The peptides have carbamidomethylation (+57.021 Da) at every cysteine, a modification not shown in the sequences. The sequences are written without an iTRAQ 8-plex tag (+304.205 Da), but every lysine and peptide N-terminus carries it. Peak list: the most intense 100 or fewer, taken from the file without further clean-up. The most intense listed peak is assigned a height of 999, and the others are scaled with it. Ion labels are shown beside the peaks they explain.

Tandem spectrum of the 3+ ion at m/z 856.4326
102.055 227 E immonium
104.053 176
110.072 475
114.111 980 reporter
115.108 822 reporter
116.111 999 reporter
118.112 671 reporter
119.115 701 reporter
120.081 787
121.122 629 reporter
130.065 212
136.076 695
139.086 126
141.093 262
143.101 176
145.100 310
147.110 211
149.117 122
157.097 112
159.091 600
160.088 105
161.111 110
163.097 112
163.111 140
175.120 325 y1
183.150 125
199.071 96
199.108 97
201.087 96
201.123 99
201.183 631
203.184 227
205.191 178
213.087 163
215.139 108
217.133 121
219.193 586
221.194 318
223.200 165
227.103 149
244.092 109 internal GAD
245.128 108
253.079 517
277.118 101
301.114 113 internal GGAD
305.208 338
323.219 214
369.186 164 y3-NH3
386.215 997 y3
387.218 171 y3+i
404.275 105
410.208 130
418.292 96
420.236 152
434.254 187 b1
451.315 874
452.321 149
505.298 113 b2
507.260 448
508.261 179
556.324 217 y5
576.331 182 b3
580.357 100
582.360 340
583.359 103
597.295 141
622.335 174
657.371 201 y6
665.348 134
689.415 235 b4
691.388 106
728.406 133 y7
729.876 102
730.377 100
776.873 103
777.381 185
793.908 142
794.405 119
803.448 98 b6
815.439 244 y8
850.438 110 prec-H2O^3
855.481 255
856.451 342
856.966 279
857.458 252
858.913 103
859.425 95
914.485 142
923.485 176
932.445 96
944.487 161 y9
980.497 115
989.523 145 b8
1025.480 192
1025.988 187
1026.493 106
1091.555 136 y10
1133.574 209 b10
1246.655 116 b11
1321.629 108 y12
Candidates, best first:
#1 EAALGGADSGLTEFESATGIPNR | 99%
Modified residues: only the fixed ones
Share of listed intensity explained: 38%

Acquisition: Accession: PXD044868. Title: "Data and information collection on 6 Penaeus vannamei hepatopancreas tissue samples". The sample was taken from Penaeus vannamei. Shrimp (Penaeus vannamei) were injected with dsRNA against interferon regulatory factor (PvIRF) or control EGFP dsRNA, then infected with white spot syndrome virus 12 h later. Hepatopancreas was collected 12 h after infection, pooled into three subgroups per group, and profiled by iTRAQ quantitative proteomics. Conditions of this sample: material: hepatopancreas; treatment: white spot syndrome virus infection; time: 12 h post infection. The digest was prepared with trypsin. The mass spectrometer used for acquisition was Q Exactive HF.